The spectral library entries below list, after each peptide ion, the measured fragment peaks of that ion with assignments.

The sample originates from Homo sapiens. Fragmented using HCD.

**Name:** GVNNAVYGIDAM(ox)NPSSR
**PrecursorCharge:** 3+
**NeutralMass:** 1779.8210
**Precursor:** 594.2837
(202.082 101)
(221.091 27) int. YG
(223.621 63) y4^2
(229.093 124) int. NN
(235.144 31)
(239.095 159)
(240.095 107)
(262.150 26) y2
(283.103 35)
(285.010 216)
(286.140 34) int. GID
(299.062 160)
(300.130 147) int. NNA
(320.161 30) int. VYG
(334.107 30) int. DAM(ox)
(340.125 27)
(349.150 193)
(349.185 60) y3
(354.165 69) y6^2
(355.069 695)
(356.070 999)
(368.156 24) b4-NH3
(373.082 55)
(374.080 100)
(382.172 34)
(399.198 93) int. VNNA
(416.036 56)
(419.996 88)
(422.167 73)
(428.225 51) y4-H2O
(439.192 149) b5-NH3
(446.236 643) y4
(449.202 104) int. YGID
(456.219 132) b5
(493.241 62)
(510.267 59)
(521.236 67)
(528.212 24)
(538.266 109) b6-NH3
(539.095 27)
(543.253 53) y5-NH3
(553.898 28)
(555.288 68) b6
(560.279 510) y5
(581.779 27) y11-CH4SO^2
(613.777 50) y11^2
(614.279 75) y11^2 M+1
(619.290 28)
(643.314 86) y6-CH4SO
(707.313 296) y6
(714.357 123) y7-CH4SO
(758.342 82) b8-NH3
(775.380 59) b8
(778.354 225) y7
(781.316 53)
(829.382 198) y8-CH4SO
(876.349 27) y8-NH3
(893.377 454) y8
(999.487 63) y10-CH4SO
(1006.460 24) y9
(1063.487 129) y10
(1064.474 52)
(1162.542 26) y11-CH4SO
(1226.557 94) y11
END
ID confidence: firm

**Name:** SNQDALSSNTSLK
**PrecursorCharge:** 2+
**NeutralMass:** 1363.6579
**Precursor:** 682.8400
(101.072 371) immonium Q
(102.055 144)
(110.072 268)
(129.103 694) y1-H2O
(136.076 117)
(147.113 140) y1
(157.061 71)
(169.097 186)
(185.055 73) b2-NH3
(202.083 288) b2
(213.088 126)
(225.099 66)
(226.082 68)
(226.101 66)
(239.115 129)
(240.135 266)
(241.081 116)
(243.110 61)
(244.093 325)
(251.151 72)
(283.176 55)
(311.172 177)
(313.114 126) b3-NH3
(330.141 73) b3
(342.130 661)
(357.123 124)
(360.141 75)
(375.135 156)
(382.208 128)
(383.192 56)
(411.114 69)
(413.167 237)
(415.217 122)
(428.141 184) b4-NH3
(445.172 55) b4
(452.216 65)
(469.226 68)
(470.225 142)
(499.179 124) b5-NH3
(532.828 115)
(541.301 115)
(550.293 199)
(551.292 201)
(565.279 142)
(568.294 217)
(569.296 735)
(573.296 212) y11-H2O^2
(573.789 158) y11-NH3^2
(583.298 136)
(649.349 304) y6
(654.383 167)
(655.384 173)
(664.362 358)
(665.355 64)
(687.910 249)
(688.403 160)
(736.386 999) y7
(750.737 61)
(807.469 160)
(849.470 550) y8
(920.509 382) y9
(1035.536 531) y10
(1064.648 353)
(1163.582 71) y11
END
ID confidence: firm

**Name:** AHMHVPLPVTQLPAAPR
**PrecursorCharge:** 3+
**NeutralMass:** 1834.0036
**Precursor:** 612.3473
(110.072 32) immonium H
(120.082 90)
(129.103 27)
(136.077 19)
(169.099 18) int. PA
(169.135 77) int. VP-CO
(175.120 34) y1
(183.151 30) int. PL-CO
(197.130 56) int. VP
(209.105 41) b2
(211.146 21) int. PL
(216.100 25)
(219.151 58)
(230.115 84) int. TQ
(240.136 18) int. PAA
(255.147 58) y2-NH3
(256.155 126) y5^2
(269.109 17) int. HM
(272.173 31) y2
(280.168 75) int. PVT-H2O
(284.011 35)
(298.178 36) int. PVT
(337.167 35) b6^2
(340.146 28) b3
(343.208 36) y3
(359.208 19)
(368.178 24) int. MHV
(379.713 23)
(393.711 90) b7^2
(408.226 17)
(414.250 55) y4
(426.237 46) int. PVTQ
(442.237 170) b8^2
(446.240 29)
(477.203 63) b4
(477.774 33)
(491.772 85) b9^2
(494.275 28) y5-NH3
(511.303 999) y5
(525.312 25) y10^2
(533.230 20)
(533.297 88) b10-H2O^2
(539.322 19) int. PVTQL
(541.804 20)
(542.303 45)
(542.797 32)
(548.281 61) a5
(550.810 25)
(576.276 291) b5
(597.323 41) b11-H2O^2
(606.325 47) b11^2
(624.388 156) y6
(658.419 34)
(752.448 107) y7
(758.420 22) a7
(786.415 297) b7
(853.495 187) y8
(867.470 18)
(952.574 33)
(953.564 18)
(982.537 59) b9
(1049.618 52) y10
(1065.573 38) b10-H2O
(1211.652 22) b11
END
ID confidence: firm

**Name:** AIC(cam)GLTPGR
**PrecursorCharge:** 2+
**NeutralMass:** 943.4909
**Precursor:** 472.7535
(70.066 367) immonium P
(72.081 310)
(74.061 136) immonium T
(84.045 81)
(84.081 119)
(86.097 999) immonium L/I
(88.040 23)
(102.055 37)
(110.072 117)
(112.087 45) immonium R-NH3
(120.081 564)
(127.050 40)
(129.102 183)
(130.087 83)
(133.043 546) immonium C(cam)
(136.076 232)
(141.102 46)
(143.118 54)
(147.113 264)
(149.023 106)
(157.134 910) a2
(169.133 133)
(173.128 149)
(175.119 149) y1
(177.102 63)
(183.113 25)
(185.129 183) b2
(185.165 45)
(197.129 109)
(199.180 50)
(201.124 86)
(205.098 53)
(218.059 115) int. C(cam)G
(246.128 80)
(260.196 56)
(288.203 26)
(299.139 156)
(310.176 79)
(312.165 90) y3-NH3
(323.699 55)
(325.704 52)
(329.193 338) y3
(331.144 122) int. IC(cam)G
(332.707 60)
(345.159 71) b3
(371.686 98) y7-H2O^2
(374.229 84)
(380.692 207) y7^2
(386.212 38)
(422.756 72)
(430.241 346) y4
(460.315 38)
(499.323 27)
(517.333 138)
(543.326 122) y5
(596.803 25)
(600.346 609) y6
(645.366 45)
(650.398 67)
(664.405 25)
(716.344 26)
(747.451 229)
(760.376 664) y7
(767.440 44)
END
ID confidence: firm

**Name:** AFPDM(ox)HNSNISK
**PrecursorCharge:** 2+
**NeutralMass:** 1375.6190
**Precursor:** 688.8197
(110.072 68) immonium H
(120.082 733) immonium F
(129.103 458) y1-H2O
(130.087 151) y1-NH3
(147.114 275) y1
(175.120 60)
(185.093 146) int. PD-CO
(191.119 607) a2
(199.109 63)
(202.083 40) int. NS
(213.088 261) int. PD
(216.136 200) y2-H2O
(219.114 67) b2
(221.105 67)
(234.146 545) y2
(240.098 120)
(261.089 46)
(296.126 42)
(306.161 60)
(322.189 66)
(347.229 117) y3
(360.124 145) int. PDM(ox)
(371.140 119)
(397.648 44)
(400.208 42) y7^2
(406.653 60) b7-NH3^2
(433.182 40)
(441.728 294) y8-CH4SO^2
(463.199 43)
(469.189 58)
(473.727 250) y8^2
(499.240 59) y9-CH4SO^2
(500.180 41)
(531.243 63) y9^2
(538.765 156)
(539.258 138)
(547.767 878) y10-CH4SO^2
(548.262 237)
(563.265 56)
(566.271 41)
(570.762 112) y10-H2O^2
(571.256 44) y10-NH3^2
(573.330 123)
(579.768 999) y10^2
(653.312 52)
(662.348 354) y6
(691.354 71)
(748.306 110)
(762.399 193)
(763.390 50)
(776.422 95)
(799.412 304) y7
(812.300 127) b7-NH3
(844.361 41)
(861.388 187)
(882.446 208) y8-CH4SO
(889.425 49)
(925.378 206)
(946.449 128) y8
(948.419 58)
(997.473 127) y9-CH4SO
(1061.462 99) y9
(1094.523 333) y10-CH4SO
(1158.522 225) y10
END
ID confidence: firm

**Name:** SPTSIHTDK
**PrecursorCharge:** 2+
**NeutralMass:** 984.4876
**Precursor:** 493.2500
(110.072 222) immonium H
(129.067 129)
(129.103 245) y1-H2O
(130.087 225) y1-NH3
(147.114 254) y1
(157.098 838) a2
(171.114 145) int. PT-CO
(175.120 200)
(185.093 493) b2
(199.109 140) int. PT
(212.104 70)
(224.104 161)
(239.115 246) int. HT
(240.099 242)
(241.083 126)
(246.157 306)
(250.120 79)
(251.151 98) int. IH
(262.141 177) y2
(268.131 143) b3-H2O
(286.141 94) b3
(292.105 67)
(320.173 101) int. SIH-H2O
(336.133 82) int. HTD-H2O
(337.152 139)
(338.184 123) int. SIH
(345.179 74) y3-H2O
(351.133 60)
(354.142 240) int. HTD
(355.165 85) b4-H2O
(359.242 173)
(363.189 392) y3
(369.142 120)
(392.204 266) y7-H2O^2
(401.212 97) y7^2
(411.238 66)
(421.220 100)
(431.726 73)
(439.232 225) int. TSIH
(440.732 133) y8-H2O^2
(449.737 379) y8^2
(464.228 117)
(467.227 59) int. IHTD
(468.246 58) b5-H2O
(482.239 387) y4-H2O
(484.248 109) prec-H2O^2
(487.302 145)
(500.249 518) y4
(522.270 102)
(540.278 94)
(554.259 169)
(595.323 100) y5-H2O
(613.334 285) y5
(616.344 110)
(619.295 64)
(637.296 150)
(655.309 221)
(682.354 185) y6-H2O
(700.366 822) y6
(745.395 75)
(765.393 63)
(783.404 294) y7-H2O
(801.415 999) y7
(811.397 154)
END
ID confidence: good